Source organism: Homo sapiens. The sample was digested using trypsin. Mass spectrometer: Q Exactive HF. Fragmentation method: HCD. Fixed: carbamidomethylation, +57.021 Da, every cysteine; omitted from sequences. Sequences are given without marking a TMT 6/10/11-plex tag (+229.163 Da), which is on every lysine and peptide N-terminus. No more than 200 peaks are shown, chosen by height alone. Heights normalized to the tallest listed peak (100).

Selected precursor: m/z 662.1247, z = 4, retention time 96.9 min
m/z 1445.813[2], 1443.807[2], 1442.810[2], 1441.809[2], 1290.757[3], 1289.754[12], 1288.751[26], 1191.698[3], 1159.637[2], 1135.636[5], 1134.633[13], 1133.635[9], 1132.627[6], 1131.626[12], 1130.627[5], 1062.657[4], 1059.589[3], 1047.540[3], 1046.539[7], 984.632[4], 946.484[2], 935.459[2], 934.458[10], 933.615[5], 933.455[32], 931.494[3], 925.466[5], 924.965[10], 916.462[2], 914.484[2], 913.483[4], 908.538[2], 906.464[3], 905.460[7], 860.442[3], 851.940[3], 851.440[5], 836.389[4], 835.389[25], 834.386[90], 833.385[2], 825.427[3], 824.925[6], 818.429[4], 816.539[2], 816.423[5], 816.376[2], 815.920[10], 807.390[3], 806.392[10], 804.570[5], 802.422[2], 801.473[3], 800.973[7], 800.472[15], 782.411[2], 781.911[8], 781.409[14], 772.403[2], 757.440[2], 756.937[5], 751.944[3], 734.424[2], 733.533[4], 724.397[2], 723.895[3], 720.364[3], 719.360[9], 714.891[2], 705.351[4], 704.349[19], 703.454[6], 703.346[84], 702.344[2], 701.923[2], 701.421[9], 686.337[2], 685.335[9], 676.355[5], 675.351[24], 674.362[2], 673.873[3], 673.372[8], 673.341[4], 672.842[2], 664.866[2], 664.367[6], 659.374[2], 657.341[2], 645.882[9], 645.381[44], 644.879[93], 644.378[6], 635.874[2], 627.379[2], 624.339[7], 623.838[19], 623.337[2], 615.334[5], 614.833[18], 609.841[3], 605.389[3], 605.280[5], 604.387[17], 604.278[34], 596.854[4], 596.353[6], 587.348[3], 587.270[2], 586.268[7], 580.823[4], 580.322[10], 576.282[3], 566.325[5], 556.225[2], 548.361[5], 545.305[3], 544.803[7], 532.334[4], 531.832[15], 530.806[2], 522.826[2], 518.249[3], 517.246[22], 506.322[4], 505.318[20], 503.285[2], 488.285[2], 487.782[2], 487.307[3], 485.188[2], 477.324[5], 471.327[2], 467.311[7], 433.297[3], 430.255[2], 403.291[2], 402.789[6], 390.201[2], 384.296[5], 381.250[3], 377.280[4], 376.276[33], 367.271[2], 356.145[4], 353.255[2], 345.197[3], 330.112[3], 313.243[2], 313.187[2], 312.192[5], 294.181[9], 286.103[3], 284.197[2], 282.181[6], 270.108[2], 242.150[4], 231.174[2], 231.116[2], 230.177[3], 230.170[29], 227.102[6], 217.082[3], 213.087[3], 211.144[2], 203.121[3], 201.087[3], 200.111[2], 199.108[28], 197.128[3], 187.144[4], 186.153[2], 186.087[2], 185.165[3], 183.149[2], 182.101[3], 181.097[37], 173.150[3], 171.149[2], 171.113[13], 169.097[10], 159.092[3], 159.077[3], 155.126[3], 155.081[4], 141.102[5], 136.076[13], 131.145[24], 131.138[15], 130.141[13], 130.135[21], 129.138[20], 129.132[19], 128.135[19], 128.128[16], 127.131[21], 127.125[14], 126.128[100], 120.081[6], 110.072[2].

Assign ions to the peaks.
376.276  y1 +K
733.533  y2 +K
367.271  y2²⁺
804.570  y3 +A
402.789  y3²⁺
933.615  y4 +E
467.311  y4²⁺
1062.657  y5 +E
531.832  y5²⁺
1191.698  y6 +E
596.353  y6²⁺
1288.751  y7 +P
644.879  y7²⁺
430.255  y7³⁺
701.421  y8²⁺ +I
751.944  y9²⁺ +T
800.472  y10²⁺ +P
345.197  b1 +D
517.246  b3 +GD
604.278  b4 +S
703.346  b5 +V
834.386  b6 +M
933.455  b7 +V
1046.539  b8 +L
522.826  y5-H2O²⁺
587.348  y6-H2O²⁺
635.874  y7-H2O²⁺
586.268  b4-H2O
685.335  b5-H2O
816.376  b6-H2O
576.282  a4
675.351  a5
806.392  a6
905.460  a7
171.113  internal PT-CO
181.097  internal PT-H2O
183.149  internal LP-CO
199.108  internal PT
201.087  internal EA
203.121  internal VM-CO
211.144  internal LP
227.102  internal PE
231.116  internal VM
294.181  internal LPT-H2O
312.192  internal LPT
356.145  internal PEE
485.188  internal PEEE
556.225  internal PEEEA
913.483  internal PEEEAK
230.170  tag ion
126.128  reporter
127.125  reporter
127.131  reporter
128.128  reporter
128.135  reporter
129.132  reporter
129.138  reporter
130.135  reporter
130.141  reporter
131.138  reporter
131.145  reporter
182.101  internal PT-H2O iso1
200.111  internal PT iso1
231.174  tag ion iso1
377.280  y1 iso1
403.291  y3²⁺ iso1
518.249  b3 iso1
532.334  y5²⁺ iso1
587.270  b4-H2O iso1
596.854  y6²⁺ iso1
605.280  b4 iso1
645.381  y7²⁺ iso1
645.882  y7²⁺ iso2
676.355  a5 iso1
686.337  b5-H2O iso1
701.923  y8²⁺ iso1
704.349  b5 iso1
705.351  b5 iso2
800.973  y10²⁺ iso1
801.473  y10²⁺ iso2
807.390  a6 iso1
835.389  b6 iso1
836.389  b6 iso2
906.464  a7 iso1
914.484  internal PEEEAK iso1
934.458  b7 iso1
935.459  b7 iso2
1047.540  b8 iso1
1289.754  y7 iso1
1290.757  y7 iso2

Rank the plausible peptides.
DGDSVMVLPTIPEEEAKK (confidence 99%)

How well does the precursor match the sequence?
Calc. m/z 662.1223, error +3.6 ppm.

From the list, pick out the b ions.
b1, b3, b4, b5, b6, b7 and b8.

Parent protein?
Peroxiredoxin-6 (PRDX6, P30041), residues 183 to 200.